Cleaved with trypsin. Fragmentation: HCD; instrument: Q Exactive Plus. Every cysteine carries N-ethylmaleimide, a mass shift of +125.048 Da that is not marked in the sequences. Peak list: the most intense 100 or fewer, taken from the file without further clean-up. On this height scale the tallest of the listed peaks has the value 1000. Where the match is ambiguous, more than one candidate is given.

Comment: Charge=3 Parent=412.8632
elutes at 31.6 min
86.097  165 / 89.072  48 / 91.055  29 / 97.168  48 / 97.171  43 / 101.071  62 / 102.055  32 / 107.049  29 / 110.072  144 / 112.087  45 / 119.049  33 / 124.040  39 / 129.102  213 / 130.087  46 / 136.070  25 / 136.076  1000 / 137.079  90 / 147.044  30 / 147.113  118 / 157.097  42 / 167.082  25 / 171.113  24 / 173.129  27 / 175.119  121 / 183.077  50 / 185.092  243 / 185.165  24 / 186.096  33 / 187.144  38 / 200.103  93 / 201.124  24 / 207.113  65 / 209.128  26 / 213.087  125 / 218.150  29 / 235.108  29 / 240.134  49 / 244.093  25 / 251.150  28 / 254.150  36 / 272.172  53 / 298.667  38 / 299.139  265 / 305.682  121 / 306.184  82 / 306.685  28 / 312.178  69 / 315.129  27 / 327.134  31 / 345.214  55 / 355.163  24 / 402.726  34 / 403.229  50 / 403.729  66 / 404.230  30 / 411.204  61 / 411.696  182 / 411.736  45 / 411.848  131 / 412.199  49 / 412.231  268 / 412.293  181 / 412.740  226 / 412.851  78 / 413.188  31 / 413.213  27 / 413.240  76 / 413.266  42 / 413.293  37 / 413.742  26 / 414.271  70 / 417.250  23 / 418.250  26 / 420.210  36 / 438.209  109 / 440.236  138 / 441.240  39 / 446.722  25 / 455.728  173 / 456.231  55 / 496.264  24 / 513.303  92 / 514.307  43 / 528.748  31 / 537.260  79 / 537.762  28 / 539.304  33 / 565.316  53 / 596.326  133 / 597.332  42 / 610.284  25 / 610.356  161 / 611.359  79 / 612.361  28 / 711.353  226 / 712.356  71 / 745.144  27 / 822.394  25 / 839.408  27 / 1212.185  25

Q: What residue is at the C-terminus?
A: R, that is, arginine.

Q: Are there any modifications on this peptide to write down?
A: No, none.

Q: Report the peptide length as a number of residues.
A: The peptide has 10 residues.

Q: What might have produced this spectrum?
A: YYAQDGVQHR [secure]

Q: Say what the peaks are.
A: 101.071 imm. Q; 110.072 imm. H; 112.087 imm. R-NH3; 129.102 int GV-CO; 136.076 imm. Y; 137.079 imm. Y iso1; 157.097 int GV; 175.119 y(1); 200.103 int AQ; 207.113 int YA-CO; 235.108 int YA; 244.093 int QD; 298.667 y(5)++; 299.139 a(2); 312.178 y(2); 315.129 int AQD; 327.134 b(2); 411.204 y(7)-H2O++; 420.210 y(7)++; 440.236 y(3); 441.240 y(3) iso1; 446.722 y(8)-H2O++; 455.728 y(8)++; 456.231 y(8)++ iso1; 528.748 y(9)-NH3++; 537.260 y(9)++; 537.762 y(9)++ iso1; 539.304 y(4); 596.326 y(5); 597.332 y(5) iso1; 711.353 y(6); 712.356 y(6) iso1; 839.408 y(7)

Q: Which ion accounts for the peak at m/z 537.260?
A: At m/z 537.260 the ion is y(9)++, which denotes the last 9 residues (YAQDGVQHR), charge 2+.